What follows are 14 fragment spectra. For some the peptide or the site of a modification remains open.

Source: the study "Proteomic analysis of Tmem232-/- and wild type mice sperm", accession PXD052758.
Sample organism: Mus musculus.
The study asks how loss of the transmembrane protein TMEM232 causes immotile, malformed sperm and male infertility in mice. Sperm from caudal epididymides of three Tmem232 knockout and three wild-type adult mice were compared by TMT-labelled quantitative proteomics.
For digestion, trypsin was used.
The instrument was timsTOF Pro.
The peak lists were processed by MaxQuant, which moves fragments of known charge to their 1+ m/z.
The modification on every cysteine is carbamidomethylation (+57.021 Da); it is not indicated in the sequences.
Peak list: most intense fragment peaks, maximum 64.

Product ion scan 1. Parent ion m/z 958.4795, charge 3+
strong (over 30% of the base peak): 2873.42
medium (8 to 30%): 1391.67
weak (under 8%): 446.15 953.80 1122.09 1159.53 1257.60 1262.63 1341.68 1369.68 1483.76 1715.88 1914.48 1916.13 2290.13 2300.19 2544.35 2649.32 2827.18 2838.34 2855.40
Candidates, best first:
* DSENKGPAFVNPLIPENKEEEELFK [high, 90%]
Formula: C128H197N31O44 | Mass error: +1.3 ppm | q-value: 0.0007 | Observed mass: 2872.417 Da
Ion assignments: parent 2873.42; y11 1391.67; b13 1369.68; b11 1159.53; y20 2300.19; a13 1341.68; b4 446.15; y19(2+) 1122.09

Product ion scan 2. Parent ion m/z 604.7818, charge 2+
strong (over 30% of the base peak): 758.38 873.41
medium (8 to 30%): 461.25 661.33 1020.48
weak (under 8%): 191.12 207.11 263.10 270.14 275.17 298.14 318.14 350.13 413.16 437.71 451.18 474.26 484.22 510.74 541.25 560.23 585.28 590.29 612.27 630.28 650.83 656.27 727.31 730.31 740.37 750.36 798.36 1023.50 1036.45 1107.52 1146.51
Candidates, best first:
* TSFDPAEWGAK [very high, 99%]
Formula: C55H77N13O18 | Mass error: -1.6 ppm | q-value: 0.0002 | Observed mass: 1207.549 Da
Ion assignments: y7 758.38; y8 873.41; y9 1020.48; y6 661.33; y4 461.25; b4 451.18; y5 590.29; internal SFD 350.13; internal PAEWGA 612.27; b3-18 318.14; y10 1107.52; y7-18 740.37; internal PAEW 484.22; b7-18 730.31; y9(2+) 510.74; y3 275.17; internal PAE 298.14

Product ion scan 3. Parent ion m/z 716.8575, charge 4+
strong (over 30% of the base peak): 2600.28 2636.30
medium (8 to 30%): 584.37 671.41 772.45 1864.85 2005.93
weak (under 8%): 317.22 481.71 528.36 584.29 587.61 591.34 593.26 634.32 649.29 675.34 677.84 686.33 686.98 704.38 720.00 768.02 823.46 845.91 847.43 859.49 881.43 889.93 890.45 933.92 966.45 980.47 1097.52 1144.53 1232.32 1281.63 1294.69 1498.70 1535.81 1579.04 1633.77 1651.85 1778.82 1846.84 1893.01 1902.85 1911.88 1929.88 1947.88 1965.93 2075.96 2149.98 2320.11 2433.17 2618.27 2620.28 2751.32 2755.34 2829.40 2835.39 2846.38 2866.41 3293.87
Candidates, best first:
* LDPGSRCETENIKVFDGSSTSGPLLGK [high, 90%]
Formula: C121H198N34O44S | Mass error: -0.5 ppm | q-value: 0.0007 | Observed mass: 2863.401 Da
Ion assignments: y25 2636.30; y7 671.41; y8 772.45; y6 584.37; b18 2005.93; y9 859.49; b19-17 2075.96; y25-18 2618.27; y26 2751.32; y3 317.22; b20(2+) 1097.52

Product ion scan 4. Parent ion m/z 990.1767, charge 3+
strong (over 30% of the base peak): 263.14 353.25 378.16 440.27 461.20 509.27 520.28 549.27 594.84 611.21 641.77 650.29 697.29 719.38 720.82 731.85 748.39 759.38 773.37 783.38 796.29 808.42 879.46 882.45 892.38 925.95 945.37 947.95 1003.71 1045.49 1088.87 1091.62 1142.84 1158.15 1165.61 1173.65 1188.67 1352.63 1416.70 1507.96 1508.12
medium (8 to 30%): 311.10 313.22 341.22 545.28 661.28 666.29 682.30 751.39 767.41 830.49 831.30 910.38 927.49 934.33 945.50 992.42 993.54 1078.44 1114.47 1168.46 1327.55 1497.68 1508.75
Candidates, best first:
* AALEFQDGM[Oxidation]YANLGIGIPVLASNYISPK [low, 60%]
Observed mass: 2967.508 Da
Ion assignments: y8 879.46; y7 808.42; y11 1188.67; y10 1091.62; y11(2+) 594.84; b14 1497.68; b12 1327.55

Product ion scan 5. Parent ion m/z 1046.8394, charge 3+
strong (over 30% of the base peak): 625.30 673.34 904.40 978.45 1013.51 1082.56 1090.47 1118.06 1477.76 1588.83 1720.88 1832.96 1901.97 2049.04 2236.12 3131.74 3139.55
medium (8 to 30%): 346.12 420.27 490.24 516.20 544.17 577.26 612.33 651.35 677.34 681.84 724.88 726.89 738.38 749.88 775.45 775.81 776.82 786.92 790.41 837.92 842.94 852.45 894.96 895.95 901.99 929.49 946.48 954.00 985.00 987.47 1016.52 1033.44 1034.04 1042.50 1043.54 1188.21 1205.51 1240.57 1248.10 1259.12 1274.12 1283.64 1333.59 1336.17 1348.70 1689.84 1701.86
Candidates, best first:
* AQGSHPELSSPASILIMLTDGEPTEGETDR [high, 90%]
Formula: C131H212N36O51S | Mass error: +4.5 ppm | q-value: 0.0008 | Observed mass: 3137.496 Da
Ion assignments: b16 1588.83; y8 904.40; y10 1090.47; b20 2049.04; b18 1832.96; b13(2+) 625.30; b22(2+) 1118.06; y5 577.26; y9 1033.44; b17-18 1701.86; b15(2+) 738.38; b14(2+) 681.84

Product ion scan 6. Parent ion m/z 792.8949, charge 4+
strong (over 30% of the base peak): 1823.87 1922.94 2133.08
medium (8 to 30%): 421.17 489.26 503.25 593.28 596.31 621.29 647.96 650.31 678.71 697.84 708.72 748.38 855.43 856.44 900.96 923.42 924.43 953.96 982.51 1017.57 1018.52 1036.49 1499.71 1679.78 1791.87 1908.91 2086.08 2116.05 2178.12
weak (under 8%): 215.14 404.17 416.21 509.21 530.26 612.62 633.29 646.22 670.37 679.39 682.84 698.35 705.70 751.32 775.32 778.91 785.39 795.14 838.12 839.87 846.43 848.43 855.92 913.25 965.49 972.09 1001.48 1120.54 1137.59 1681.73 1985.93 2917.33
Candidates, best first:
* LSSQSFGTDLPLVDSQVEQHNIFHNEVK [high, 90%]
Formula: C139H214N38O47 | Mass error: -0.6 ppm | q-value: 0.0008 | Observed mass: 3167.550 Da
Ion assignments: y18 2133.08; y15 1823.87; y16 1922.94; b9 923.42; y18-17 2116.05; y4 489.26; y17(2+) 1018.52; b6 650.31; b10 1036.49; y8-18 982.51; b5 503.25; y11(2+) 697.84; b6-17 633.29; y9 1137.59; y9-17 1120.54; b4 416.21

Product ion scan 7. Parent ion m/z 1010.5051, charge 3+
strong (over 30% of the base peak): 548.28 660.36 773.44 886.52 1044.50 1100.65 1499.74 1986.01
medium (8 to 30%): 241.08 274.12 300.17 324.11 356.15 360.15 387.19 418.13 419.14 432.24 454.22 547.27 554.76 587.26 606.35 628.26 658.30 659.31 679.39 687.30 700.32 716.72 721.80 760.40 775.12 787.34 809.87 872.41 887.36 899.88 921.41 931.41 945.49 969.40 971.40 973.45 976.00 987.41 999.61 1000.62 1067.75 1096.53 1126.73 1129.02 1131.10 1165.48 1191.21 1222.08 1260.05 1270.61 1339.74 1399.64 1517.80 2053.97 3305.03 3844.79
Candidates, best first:
* WISPGTTETAPEEICQETLLLIDVGEK [very high, 99%]
Formula: C133H213N31O47S | Mass error: -0.5 ppm | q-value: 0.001 | Observed mass: 3028.493 Da
Ion assignments: y7 773.44; y8 886.52; b10 1044.50; y6 660.36; y17 1986.01; y10 1100.65; y12-18 1339.74; y4 432.24; y13 1517.80; y9 999.61; b13 1399.64; internal PGTTET 587.26; y5 547.27; internal PEE 356.15; b8 872.41; y11-18(2+) 606.35; b2 300.17; b9 973.45; y12(2+) 679.39; internal IC 274.12

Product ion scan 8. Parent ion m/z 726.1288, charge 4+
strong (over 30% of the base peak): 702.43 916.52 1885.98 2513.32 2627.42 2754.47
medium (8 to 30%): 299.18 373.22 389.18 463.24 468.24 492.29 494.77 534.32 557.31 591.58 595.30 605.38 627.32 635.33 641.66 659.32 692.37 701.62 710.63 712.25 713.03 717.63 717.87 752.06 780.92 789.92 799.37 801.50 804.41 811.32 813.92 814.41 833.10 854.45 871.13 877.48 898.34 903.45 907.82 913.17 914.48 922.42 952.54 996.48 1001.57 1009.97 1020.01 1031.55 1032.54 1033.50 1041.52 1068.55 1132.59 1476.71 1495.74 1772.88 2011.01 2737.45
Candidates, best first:
* M[Oxidation]QLDRPFLIFIQDHTNDVPLFLGR [high, 90%]
Formula: C133H205N35O36S | Mass error: -5.0 ppm | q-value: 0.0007 | Observed mass: 2900.486 Da
Ion assignments: y6 702.43; y8 916.52; y23 2754.47; y21 2513.32; y5 605.38; y4 492.29; y14-17(2+) 804.41; y23-17 2737.45; y10-18(2+) 557.31; y7 801.50

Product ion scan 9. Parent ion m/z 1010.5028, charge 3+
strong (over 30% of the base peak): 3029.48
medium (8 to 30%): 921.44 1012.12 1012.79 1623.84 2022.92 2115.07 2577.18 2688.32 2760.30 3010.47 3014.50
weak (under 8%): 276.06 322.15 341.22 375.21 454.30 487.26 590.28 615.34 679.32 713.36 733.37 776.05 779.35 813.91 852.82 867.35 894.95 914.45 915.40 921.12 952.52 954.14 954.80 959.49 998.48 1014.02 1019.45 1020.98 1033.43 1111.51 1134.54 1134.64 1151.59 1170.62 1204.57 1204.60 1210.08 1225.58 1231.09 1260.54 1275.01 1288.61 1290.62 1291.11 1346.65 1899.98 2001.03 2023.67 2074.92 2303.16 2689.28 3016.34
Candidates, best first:
* GLVALCDGEGGTLYPQGSHLLLGMGSAPMK [high, 90%]
Formula: C131H213N35O41S3 | Mass error: +1.5 ppm | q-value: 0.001 | Observed mass: 3028.487 Da
Ion assignments: parent 3029.48; y16 1623.84; y21 2115.07; y27 2760.30; y25(2+) 1288.61; y18 1899.98; b5 454.30; y26 2689.28; b4 341.22; y3 375.21; b13-18 1225.58; y19 2001.03

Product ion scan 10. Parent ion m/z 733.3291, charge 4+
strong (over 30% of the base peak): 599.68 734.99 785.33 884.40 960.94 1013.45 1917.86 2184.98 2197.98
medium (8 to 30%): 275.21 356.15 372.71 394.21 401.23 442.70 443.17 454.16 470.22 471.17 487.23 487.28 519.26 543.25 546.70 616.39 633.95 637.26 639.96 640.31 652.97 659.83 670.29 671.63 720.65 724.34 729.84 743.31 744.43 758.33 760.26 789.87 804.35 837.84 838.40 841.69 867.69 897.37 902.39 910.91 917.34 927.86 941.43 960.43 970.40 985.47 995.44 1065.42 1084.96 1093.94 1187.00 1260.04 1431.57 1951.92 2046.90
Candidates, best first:
* EGKPEDEVEPEDEEKSDEDEKPDKK [high, 90%]
Formula: C120H188N30O55 | Mass error: +1.2 ppm | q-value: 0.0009 | Observed mass: 2929.287 Da
Ion assignments: y16 1917.86; b7 785.33; b9 1013.45; b8 884.40; internal PEDE 471.17; y6 744.43; y17 2046.90; y6(2+) 372.71; y20-17(2+) 1187.00; b9-18 995.44; y16(3+) 639.96; y12(2+) 724.34; y11(2+) 659.83; y15(2+) 910.91; b8(2+) 442.70; y15-17(2+) 902.39; y2 275.21; b19(2+) 1093.94; internal EPE 356.15; b4-18 394.21; y21(2+) 1260.04; y4 487.28

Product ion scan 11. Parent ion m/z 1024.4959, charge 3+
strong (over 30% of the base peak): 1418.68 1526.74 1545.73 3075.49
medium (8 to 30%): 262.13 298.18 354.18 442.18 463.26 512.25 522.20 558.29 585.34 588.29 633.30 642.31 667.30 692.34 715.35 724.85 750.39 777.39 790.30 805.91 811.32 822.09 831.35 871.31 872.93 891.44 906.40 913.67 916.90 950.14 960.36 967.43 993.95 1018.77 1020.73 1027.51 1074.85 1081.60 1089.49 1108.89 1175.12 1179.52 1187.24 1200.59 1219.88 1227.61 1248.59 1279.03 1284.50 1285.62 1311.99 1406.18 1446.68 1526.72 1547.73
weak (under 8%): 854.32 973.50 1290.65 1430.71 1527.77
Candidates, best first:
* M[Oxidation]LPVTFHQPDTYVPSQETMDLLTTYK [high, 90%]
Formula: C138H211N31O44S2 | Mass error: -0.3 ppm | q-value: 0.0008 | Observed mass: 3070.466 Da
Ion assignments: y13 1526.74; a12 1418.68; b13 1545.73; y24(2+) 1406.18; y21-18(2+) 1248.59; b5 558.29; y12(2+) 715.35; b11(2+) 642.31; internal PVT 298.18; b11-18(2+) 633.30; b12 1446.68

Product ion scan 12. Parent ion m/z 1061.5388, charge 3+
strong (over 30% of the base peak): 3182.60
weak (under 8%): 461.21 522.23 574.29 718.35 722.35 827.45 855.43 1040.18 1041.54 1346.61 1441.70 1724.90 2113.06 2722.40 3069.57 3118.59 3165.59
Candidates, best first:
* NQAFLTGSHISVADLVAITELM[Oxidation]HPVSAGCK [high, 90%]
Formula: C138H224N38O44S2 | Mass error: +1.4 ppm | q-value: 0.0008 | Observed mass: 3181.595 Da
Ion assignments: parent 3182.60; b17 1724.90; y7 718.35; b14 1441.70; b16(2+) 827.45; y5 522.23; y26 2722.40; b4 461.21; y8 855.43; b5 574.29

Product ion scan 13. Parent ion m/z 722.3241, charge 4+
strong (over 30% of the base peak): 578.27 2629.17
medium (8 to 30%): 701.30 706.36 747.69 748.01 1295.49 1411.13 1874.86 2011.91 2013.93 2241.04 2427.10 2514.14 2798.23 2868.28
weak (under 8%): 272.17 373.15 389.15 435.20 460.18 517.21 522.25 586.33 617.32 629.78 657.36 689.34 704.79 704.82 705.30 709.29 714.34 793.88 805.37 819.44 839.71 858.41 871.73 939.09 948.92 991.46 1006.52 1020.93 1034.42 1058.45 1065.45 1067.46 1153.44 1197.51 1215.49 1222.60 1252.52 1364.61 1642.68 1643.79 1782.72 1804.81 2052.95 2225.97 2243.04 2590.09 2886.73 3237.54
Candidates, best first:
* AWDSWTQHCAGHDLSEWLKGCSVR [very high, 99%]
Formula: C125H180N38O38S2 | Mass error: -3.1 ppm | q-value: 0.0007 | Observed mass: 2885.267 Da
Ion assignments: y22 2629.17; y5 578.27; y6 706.36; y17 2011.91; y16 1874.86; y20 2427.10; y19(3+) 747.69; y19 2241.04; y23-17 2798.23; y21 2514.14; b3 373.15; y7 819.44; b17(2+) 1034.42; y13(2+) 793.88; y6-17 689.34; b4 460.18; y23(3+) 939.09; y14 1643.79

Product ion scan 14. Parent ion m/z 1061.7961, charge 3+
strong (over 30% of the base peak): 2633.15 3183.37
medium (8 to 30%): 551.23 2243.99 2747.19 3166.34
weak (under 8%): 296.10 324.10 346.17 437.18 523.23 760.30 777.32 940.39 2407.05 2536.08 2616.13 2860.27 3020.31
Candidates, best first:
* YCLNPEYPELSEPTHNHHPHNYYNSA [high, 90%]
Formula: C141H191N39O45S | Mass error: +2.8 ppm | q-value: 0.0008 | Observed mass: 3182.366 Da
Ion assignments: parent 3183.37; y22 2633.15; b4 551.23; y19 2243.99; y23 2747.19; y24 2860.27; b2 324.10; b3 437.18; y20 2407.05; b7 940.39; y25 3020.31; a4 523.23; b6 777.32; a2 296.10; b6-17 760.30; y22-17 2616.13; y21 2536.08